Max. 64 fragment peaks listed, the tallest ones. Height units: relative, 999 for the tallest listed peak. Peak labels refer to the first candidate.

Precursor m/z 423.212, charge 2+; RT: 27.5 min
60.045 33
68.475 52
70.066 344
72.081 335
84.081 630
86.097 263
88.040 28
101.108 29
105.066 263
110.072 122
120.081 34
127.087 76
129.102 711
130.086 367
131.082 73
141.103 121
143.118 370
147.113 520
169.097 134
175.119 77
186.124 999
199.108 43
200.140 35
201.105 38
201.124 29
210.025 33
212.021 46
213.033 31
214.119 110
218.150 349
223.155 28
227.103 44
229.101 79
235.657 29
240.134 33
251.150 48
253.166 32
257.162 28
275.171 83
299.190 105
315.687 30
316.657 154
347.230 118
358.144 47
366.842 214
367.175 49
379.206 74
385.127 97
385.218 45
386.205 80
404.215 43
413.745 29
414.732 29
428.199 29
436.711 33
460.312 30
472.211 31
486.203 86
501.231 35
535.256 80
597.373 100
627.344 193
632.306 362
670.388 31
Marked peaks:
186.124 → a2
129.102 → y1-H2O
84.081 → imm(K-NH3)
147.113 → y1
130.086 → y1-NH3
632.306 → y5
70.066 → imm(P)
72.081 → imm(V)
316.657 → y5++
214.119 → b2
486.203 → int. PMEQ
275.171 → y2
386.205 → y3-H2O
535.256 → y4
358.144 → int. PME
404.215 → y3
101.108 → imm(K)
257.162 → y2-H2O
ID: NVPMEQK
Probability correct: 99%
Other candidates: none close
Formula: C35H60N10O12S
Matched intensity: 57%
Cleavages seen: 5 of 6
From protein: Probable acyl-CoA dehydrogenase (PA3972, Q9HX44)
Position in protein: 170-176
Order not fixed by the main ion series: N1-V2
Another precursor seems to contribute: SC(cam)HITVK (2+), giving y3 347.230, b3 385.127, y4 460.312, y5 597.373

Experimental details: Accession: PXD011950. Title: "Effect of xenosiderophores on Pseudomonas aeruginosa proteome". Taxon: Pseudomonas aeruginosa PAO1. Conditions of this sample: strain: PAO1; material: cell lysate; medium: iron-starvation medium. The digestion used trypsin. Instrument | Q Exactive.